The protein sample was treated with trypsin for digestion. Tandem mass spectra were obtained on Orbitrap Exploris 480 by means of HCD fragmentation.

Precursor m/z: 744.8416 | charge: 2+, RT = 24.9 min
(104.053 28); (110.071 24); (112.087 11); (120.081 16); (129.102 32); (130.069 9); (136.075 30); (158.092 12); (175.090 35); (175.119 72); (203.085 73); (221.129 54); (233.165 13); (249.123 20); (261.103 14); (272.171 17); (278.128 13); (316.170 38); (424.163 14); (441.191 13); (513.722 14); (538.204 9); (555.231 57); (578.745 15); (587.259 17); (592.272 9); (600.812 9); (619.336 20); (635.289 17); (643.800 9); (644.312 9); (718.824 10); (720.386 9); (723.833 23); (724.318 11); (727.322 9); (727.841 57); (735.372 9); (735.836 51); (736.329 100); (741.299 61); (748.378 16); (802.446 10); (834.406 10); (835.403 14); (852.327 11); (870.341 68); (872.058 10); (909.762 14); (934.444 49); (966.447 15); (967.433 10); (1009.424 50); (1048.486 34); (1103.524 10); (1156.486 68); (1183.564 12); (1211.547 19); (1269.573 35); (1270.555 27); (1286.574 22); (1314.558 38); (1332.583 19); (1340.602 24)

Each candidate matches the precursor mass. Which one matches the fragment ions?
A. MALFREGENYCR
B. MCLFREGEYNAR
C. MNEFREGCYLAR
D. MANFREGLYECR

Final answer: A, MALFREGENYCR.

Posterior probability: 99%
Fragment matches: 104.053 (immonium M); 112.087 (immonium R-NH3); 120.081 (immonium F); 136.075 (immonium Y); 158.092 (y1-NH3); 175.090 (a2); 175.119 (y1); 203.085 (b2); 261.103 (y2-NH3); 278.128 (y2); 316.170 (b3); 424.163 (y3-NH3); 441.191 (y3); 513.722 (y8²⁺); 538.204 (y4-NH3); 555.231 (y4); 578.745 (y9-NH3²⁺); 587.259 (y9²⁺); 619.336 (b5); 635.289 (y10-NH3²⁺); 643.800 (y10²⁺); 720.386 (a6); 735.836 (precursor-H2O²⁺); 736.329 (precursor-NH3²⁺); 741.299 (y6); 748.378 (b6); 852.327 (y7-H2O); 870.341 (y7); 934.444 (b8); 1009.424 (y8-NH3); 1048.486 (b9); 1156.486 (y9-NH3); 1211.547 (b10); 1269.573 (y10-NH3); 1314.558 (b11); 1340.602 (y11-NH3)